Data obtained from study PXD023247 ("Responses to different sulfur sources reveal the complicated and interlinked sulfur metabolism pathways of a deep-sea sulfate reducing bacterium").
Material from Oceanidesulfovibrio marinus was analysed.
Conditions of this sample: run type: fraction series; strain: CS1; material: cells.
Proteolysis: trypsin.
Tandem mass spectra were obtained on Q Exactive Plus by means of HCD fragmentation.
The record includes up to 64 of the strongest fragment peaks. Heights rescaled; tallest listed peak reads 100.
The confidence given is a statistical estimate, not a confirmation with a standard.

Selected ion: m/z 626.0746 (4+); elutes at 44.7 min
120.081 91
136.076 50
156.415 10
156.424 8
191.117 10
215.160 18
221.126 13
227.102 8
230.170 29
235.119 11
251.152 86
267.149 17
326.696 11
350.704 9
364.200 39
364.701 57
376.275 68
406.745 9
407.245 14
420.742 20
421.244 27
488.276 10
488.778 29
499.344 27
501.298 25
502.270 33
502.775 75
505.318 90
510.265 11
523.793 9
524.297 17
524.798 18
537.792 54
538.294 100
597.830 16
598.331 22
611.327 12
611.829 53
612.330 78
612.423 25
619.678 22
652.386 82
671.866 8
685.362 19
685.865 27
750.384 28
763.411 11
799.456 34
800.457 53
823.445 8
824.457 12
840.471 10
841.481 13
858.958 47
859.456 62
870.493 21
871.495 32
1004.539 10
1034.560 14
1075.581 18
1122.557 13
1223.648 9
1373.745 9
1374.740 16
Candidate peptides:
* [TMT6plex]-VLGIM[Oxidation]QEEPHPDFPGVSTFR (very likely)
Monoisotopic mass: 2500.2623 Da
Precursor mass error: +2.8 ppm
Bonds covered: 5 of 19
From protein: Tripartite tricarboxylate transporter substrate binding protein (DQK91_02585, A0A6P1ZQS4)
Protein positions: 217-236
Protein's organism: Oceanidesulfovibrio marinus
Order not shown by the fragments: V1-G3, M5-H10, P11-F13, P14-V16, S17-R20
Fragment assignments: 120.081: Imm-F, 230.170: intact tag, 499.344: b3, 612.423: b4, 870.493: b6-17, 1122.557: y10, 763.411: y7, 510.265: y4